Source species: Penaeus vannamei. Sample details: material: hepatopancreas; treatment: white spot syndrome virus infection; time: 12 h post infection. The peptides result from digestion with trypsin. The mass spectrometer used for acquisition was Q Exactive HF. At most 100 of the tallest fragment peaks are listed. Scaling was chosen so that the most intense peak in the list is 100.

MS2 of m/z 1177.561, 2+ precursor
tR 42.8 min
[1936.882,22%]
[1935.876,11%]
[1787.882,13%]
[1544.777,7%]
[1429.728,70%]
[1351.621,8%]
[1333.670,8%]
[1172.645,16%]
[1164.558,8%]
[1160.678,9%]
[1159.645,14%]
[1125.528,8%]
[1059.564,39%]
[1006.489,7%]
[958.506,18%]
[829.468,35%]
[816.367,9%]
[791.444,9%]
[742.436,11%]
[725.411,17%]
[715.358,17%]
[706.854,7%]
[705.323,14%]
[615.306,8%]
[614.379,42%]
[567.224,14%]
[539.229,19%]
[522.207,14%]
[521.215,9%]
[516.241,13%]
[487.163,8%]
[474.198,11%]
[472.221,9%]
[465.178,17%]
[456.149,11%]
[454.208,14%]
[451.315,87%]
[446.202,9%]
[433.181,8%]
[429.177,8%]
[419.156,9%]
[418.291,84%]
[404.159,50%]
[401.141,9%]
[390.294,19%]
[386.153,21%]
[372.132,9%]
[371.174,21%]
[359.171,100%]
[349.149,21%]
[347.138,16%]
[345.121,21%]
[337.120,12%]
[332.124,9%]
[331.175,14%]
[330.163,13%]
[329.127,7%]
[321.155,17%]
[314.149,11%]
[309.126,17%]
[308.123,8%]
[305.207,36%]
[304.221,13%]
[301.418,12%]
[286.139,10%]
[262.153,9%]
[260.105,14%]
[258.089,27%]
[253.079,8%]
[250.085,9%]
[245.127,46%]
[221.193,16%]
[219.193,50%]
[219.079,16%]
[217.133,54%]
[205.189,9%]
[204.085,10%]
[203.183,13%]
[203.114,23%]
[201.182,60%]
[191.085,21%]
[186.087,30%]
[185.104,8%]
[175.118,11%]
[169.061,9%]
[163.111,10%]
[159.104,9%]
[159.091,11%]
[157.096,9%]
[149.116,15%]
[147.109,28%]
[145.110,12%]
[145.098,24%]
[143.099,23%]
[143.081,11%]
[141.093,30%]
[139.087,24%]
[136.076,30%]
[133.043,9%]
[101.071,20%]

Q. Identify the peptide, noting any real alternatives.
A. SMQGYPFNPC[+57.0215]LTESQYK[+304.2054] [high]

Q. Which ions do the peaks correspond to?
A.
Imm-Q 101.071
Imm-C(cam) 133.043
Imm-Y 136.076
a2 191.085
b2 219.079
b3-H2O 329.127
b3 347.138
int(QGY) 349.149
int(PFN) 359.171
int(PC[+57.0215]L) 371.174
int(NPC[+57.0215]) 372.132
b4-H2O 386.153
b4 404.159
int(QGYP) 446.202
y1 451.315
int(PC[+57.0215]LT) 472.221
a5 539.229
b5 567.224
y2 614.379
y9-NH3++ 706.854
y9++ 715.358
y3-NH3 725.411
y3 742.436
y4 829.468
y5 958.506
y6 1059.564
y16-NH3++ 1125.528
y7 1172.645
y9 1429.728
y12 1787.882